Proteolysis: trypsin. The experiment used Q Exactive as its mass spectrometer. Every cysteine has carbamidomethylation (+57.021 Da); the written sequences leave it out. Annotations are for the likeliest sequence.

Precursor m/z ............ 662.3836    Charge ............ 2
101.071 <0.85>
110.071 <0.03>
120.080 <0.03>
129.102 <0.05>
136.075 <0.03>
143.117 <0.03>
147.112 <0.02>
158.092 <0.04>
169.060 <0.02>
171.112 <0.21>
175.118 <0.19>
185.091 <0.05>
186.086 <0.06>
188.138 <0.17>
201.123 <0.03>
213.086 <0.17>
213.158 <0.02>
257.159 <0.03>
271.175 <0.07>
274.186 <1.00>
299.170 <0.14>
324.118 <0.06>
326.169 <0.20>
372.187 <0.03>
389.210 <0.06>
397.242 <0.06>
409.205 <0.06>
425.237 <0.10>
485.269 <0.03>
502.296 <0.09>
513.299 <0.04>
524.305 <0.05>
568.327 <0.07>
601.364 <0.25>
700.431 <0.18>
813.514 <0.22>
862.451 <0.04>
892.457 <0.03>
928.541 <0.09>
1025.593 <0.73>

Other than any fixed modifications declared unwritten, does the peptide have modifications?
No modifications to list.

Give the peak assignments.
mz,ion
101.071,imm Q
143.117,a2
158.092,y1-NH3
171.112,b2
175.118,y1
185.091,internal PD-CO
186.086,internal GQ
213.086,internal PD
213.158,internal LV
257.159,y2-NH3
271.175,a3
274.186,y2
299.170,b3
326.169,internal PDL
372.187,y3-NH3
389.210,y3
425.237,internal PDLV
485.269,y4-NH3
502.296,y4
513.299,y9^2
524.305,internal PDLVV
568.327,y10-H2O^2
601.364,y5
700.431,y6
813.514,y7
928.541,y8
1025.593,y9

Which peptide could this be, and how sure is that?
LGQPDLVVIDVR 0.99

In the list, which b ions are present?
b2 and b3.

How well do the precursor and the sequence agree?
Theory gives m/z 662.3852; the error is then -2.4 ppm.